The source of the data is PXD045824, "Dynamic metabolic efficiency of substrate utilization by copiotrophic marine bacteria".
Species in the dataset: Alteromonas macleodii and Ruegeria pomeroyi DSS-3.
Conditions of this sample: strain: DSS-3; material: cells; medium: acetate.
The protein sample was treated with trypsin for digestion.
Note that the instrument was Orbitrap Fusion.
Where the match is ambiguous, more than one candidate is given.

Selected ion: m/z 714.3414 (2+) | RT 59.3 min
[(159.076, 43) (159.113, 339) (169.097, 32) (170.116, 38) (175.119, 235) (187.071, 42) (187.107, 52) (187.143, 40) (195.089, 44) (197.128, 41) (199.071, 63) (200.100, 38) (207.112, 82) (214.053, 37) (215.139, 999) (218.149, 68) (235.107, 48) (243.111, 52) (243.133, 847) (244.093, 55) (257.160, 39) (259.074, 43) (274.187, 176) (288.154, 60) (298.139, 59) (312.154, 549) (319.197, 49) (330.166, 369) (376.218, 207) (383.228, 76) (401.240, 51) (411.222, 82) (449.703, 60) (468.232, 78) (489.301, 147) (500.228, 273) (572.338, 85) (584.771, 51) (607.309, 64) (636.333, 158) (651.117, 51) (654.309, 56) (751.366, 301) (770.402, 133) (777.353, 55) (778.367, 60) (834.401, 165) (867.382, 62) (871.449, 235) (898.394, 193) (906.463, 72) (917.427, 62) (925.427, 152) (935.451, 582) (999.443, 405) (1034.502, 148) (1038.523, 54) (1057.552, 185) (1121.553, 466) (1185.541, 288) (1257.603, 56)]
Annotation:
218.15,y2
319.20,y3
376.22,y4
489.30,y5
636.33,y6
751.37,y7
898.39,y8
449.70,y8^2
999.44,y9
500.23,y9^2
1185.54,y11
243.13,b2
330.17,b3
572.34,y6-CH4SO
834.40,y8-CH4SO
935.45,y9-CH4SO
1121.55,y11-CH4SO
584.77,y11-NH3^2
312.15,b3-H2O
411.22,b4-H2O
215.14,a2
159.08,int(GT)
159.11,int(SV-CO)
169.10,int(SV-H2O)
187.11,int(SV)
288.15,int(SVT)
Possible identities:
#1 LESVTM[Oxidation]DM[Oxidation]LGTAK: 99%
Modified residues: oxidation on M6 and oxidation on M8
Formula: C58H102N14O23S2
Monoisotopic mass: 1426.6684 Da
Matched intensity: 71%
Protein's organism: Ruegeria pomeroyi
Neutral mass: 1426.668 Da
Stretches of unproven order: L1-E2, A12-K13